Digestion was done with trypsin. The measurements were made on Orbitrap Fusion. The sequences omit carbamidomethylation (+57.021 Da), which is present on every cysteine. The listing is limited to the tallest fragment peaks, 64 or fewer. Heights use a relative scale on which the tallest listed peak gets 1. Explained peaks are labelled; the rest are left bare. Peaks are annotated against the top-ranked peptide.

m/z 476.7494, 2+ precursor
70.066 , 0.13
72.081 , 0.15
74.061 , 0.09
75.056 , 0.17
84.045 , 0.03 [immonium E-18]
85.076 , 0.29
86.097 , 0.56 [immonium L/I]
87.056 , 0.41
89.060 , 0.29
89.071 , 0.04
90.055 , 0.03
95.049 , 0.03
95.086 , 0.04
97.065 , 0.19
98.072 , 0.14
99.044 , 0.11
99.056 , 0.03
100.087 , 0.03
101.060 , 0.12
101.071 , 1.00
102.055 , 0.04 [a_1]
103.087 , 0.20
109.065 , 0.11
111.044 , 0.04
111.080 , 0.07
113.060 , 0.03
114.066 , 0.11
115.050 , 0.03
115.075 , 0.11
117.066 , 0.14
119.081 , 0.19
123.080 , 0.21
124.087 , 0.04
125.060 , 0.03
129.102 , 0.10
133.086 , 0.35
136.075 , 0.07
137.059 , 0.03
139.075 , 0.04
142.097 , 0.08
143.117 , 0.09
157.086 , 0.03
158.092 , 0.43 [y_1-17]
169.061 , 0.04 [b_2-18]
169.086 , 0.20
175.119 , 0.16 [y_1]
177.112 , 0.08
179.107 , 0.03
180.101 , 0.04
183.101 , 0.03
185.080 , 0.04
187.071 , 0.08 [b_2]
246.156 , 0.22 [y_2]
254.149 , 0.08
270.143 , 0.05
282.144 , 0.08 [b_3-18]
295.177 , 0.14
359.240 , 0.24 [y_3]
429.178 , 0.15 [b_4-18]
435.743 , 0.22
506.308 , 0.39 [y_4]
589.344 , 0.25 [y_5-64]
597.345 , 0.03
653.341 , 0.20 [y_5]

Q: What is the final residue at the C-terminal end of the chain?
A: Arginine (R).

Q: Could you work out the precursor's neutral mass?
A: Result 951.484 Da; calc: (m/z − 1.00728) × 2.

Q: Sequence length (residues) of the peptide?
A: Length: 8 residues.

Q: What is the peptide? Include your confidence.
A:
#1 EGIM[+15.9949]FIAR: 0.99